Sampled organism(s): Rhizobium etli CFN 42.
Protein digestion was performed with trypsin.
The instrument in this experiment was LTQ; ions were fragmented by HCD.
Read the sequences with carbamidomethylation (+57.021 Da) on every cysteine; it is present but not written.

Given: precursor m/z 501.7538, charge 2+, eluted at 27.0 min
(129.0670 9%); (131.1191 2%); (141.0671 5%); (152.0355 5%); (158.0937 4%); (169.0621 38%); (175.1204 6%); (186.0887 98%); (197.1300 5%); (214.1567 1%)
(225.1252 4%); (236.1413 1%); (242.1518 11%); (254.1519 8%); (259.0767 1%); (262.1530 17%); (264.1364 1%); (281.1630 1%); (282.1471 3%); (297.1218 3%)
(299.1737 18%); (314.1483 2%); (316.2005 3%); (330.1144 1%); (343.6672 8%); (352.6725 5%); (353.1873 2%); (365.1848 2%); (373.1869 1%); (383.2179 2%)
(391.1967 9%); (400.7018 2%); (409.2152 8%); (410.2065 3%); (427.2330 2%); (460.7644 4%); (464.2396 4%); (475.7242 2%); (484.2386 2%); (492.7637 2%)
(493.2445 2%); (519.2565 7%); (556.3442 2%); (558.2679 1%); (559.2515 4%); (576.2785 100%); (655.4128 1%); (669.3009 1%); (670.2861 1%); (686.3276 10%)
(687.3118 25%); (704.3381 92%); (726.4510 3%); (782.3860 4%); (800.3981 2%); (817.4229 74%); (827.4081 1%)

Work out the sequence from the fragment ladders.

Converting the precursor at m/z 501.7538 (2+) to neutral mass gives 1001.493 Da.

From the C-terminus, the y series, with water plus one proton (19.018) as its origin:
y1 175.1204: +156.1026 = R
y2 262.1530: +87.0326 = S
y3 391.1967: +129.0437 = E
y4 519.2565: +128.0598 = Q
y5 576.2785: +57.0220 = G
y6 704.3381: +128.0596 = Q
y7 817.4229: +113.0848 = L/I
Difference between MH+ and the last y ion: 185.08 = a gap that may be A + N, or G + Q (this step gives no order)

The b series goes from the N-terminus, and its starting value is a proton (1.007):
b2 186.0887: +185.0814 = a gap that may be A + N, or G + Q (this step gives no order)
b3 299.1737: +113.0850 = L/I
b4 427.2330: +128.0593 = Q

Partial sequence: [185.0814]LQGQESR. Mass does not tell L from I, so L stands for either.

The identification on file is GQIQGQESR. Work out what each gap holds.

GQ weighs 185.080, for the gap of 185.0814.
The whole peptide comes to 1001.489 Da, against 1001.493 measured.

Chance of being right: 0.99
Ions assigned:
158.0937 → a2
169.0621 → b2-NH3
175.1204 → y1
186.0887 → b2
214.1567 → internal QI-CO
242.1518 → internal QI
262.1530 → y2
281.1630 → b3-H2O
282.1471 → b3-NH3
299.1737 → b3
314.1483 → internal QGQ
343.6672 → y6-H2O++
352.6725 → y6++
373.1869 → y3-H2O
391.1967 → y3
400.7018 → y7-NH3++
409.2152 → y7++
410.2065 → b4-NH3
427.2330 → b4
464.2396 → y8-H2O++
493.2445 → prec-NH3++
519.2565 → y4
558.2679 → y5-H2O
559.2515 → y5-NH3
576.2785 → y5
686.3276 → y6-H2O
687.3118 → y6-NH3
704.3381 → y6
800.3981 → y7-NH3
817.4229 → y7